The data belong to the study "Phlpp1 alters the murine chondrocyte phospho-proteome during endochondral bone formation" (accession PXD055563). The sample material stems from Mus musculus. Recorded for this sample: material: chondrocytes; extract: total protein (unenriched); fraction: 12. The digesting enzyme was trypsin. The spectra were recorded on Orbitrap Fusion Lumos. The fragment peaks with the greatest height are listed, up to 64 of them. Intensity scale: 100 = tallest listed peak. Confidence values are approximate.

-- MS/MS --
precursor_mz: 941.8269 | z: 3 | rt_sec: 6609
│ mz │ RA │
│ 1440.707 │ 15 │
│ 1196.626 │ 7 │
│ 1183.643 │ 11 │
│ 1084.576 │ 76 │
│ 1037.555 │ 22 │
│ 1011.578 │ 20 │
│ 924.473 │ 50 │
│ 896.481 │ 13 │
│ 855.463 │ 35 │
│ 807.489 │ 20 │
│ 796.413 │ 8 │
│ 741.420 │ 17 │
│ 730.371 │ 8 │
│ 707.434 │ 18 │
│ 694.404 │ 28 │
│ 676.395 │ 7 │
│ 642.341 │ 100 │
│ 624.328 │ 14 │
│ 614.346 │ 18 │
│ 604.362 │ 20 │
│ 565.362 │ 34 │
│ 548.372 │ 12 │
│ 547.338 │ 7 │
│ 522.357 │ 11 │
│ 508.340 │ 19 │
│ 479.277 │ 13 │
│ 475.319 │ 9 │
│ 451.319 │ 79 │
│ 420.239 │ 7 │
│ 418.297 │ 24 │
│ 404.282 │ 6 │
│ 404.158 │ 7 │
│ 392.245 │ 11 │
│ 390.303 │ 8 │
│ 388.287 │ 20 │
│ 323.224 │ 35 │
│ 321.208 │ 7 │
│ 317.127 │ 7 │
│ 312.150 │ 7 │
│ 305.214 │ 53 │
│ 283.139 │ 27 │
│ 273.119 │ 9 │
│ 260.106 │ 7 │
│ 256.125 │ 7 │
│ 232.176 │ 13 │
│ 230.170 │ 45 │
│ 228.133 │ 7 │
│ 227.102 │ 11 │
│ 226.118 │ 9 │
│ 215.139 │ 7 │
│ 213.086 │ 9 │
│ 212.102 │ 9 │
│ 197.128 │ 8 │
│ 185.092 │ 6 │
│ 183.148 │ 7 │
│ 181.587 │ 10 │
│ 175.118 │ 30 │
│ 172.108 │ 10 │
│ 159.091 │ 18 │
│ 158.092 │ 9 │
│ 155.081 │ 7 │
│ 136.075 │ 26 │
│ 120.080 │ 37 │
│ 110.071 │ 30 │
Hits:
* [TMTpro]-SSYPGQITGNMIC[Carbamidomethyl]VGFLEGGK[TMTpro] (prob. 0.99)
Mods: a TMTpro tag on the N-terminus, carbamidomethylation on C13 and a TMTpro tag on K21
Calculated monoisotopic mass: 2822.4592 Da
Mass error: -0.1 ppm
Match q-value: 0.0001
Source protein: Trypsin (P00761)
Observed mass: 2822.459 Da
Annotation: b3 = 642.34, y1 = 451.32, cleaved tag = 305.21, b6 = 924.47, F immonium = 120.08, y3 = 565.36, y4 = 694.40, int. PGQ = 283.14, Y immonium = 136.08, b7 = 1037.56, y7 = 1011.58, y5 = 807.49, y2 = 508.34, a3 = 614.35, b11 = 1440.71, b3-H2O = 624.33, b2 = 479.28, a6 = 896.48, b1 = 392.25, int. TGN = 273.12, int. IT-H2O = 197.13, b5 = 796.41, y4-H2O = 676.40, int. C[Carbamidomethyl]VG = 317.13, int. PG = 155.08, int. C[Carbamidomethyl]V = 260.11, int. TGNM = 404.16, int. IT = 215.14
Likely co-fragmented peptide: [TMTpro]-LGEHNIDVLEGNEQFINAAK[TMTpro], charge 3, m/z 940.51; its peaks: b2 = 475.32, y2 = 522.36, b3 = 604.36, y4 = 707.43, b4 = 741.42, b5 = 855.46